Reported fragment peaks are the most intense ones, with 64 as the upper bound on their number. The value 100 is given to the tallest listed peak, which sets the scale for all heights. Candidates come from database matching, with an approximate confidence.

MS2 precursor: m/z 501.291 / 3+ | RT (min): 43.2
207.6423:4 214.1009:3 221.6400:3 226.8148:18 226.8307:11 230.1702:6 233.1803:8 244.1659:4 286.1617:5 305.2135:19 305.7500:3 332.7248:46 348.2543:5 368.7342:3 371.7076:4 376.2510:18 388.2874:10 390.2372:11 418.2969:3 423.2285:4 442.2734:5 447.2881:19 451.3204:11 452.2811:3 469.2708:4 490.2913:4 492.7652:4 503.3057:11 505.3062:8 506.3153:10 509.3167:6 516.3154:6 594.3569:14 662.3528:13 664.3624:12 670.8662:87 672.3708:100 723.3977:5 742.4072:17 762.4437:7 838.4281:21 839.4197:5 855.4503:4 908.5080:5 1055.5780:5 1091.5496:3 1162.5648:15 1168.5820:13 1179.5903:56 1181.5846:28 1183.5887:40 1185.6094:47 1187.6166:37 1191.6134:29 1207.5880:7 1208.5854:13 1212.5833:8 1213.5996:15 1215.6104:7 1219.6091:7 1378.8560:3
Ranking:
- (+304.21)-AAFEDK(+304.21)GR	99%
Mods: a TMTpro tag on the N-terminus and a TMTpro tag on K6
Chemical formula: C54[13C]14H110N14[15N]4O19
Share of listed intensity explained: 19%
Order not shown by the fragments: K6-R8
Fragment assignments:
305.2135  cleaved tag
332.7248  y3(2+)
348.2543  a1
376.2510  b1
390.2372  y4(2+)
447.2881  b2
594.3569  b3
723.3977  b4
762.4437  y4-NH3
838.4281  b5
908.5080  y5
1055.5780  y6

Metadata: Peptides were produced with trypsin as the protease. Analysis was carried out on Orbitrap Fusion Lumos.